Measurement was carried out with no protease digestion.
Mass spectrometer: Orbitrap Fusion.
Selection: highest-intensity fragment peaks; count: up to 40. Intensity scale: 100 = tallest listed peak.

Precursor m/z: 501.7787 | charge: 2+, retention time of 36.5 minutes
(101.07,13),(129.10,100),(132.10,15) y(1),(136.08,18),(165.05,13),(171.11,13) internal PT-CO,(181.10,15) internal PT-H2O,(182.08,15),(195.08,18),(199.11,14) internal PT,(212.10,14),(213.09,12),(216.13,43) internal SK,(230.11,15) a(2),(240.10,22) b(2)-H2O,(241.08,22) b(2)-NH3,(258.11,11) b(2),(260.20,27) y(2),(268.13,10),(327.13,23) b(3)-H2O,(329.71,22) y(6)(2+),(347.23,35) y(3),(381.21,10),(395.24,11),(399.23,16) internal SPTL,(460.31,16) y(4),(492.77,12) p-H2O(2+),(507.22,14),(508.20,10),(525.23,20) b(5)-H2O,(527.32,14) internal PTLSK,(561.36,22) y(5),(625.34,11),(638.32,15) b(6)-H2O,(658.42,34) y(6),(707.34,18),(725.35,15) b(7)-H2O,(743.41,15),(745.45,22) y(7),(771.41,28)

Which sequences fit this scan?
QESPTLSKL - 99%

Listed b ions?
b2.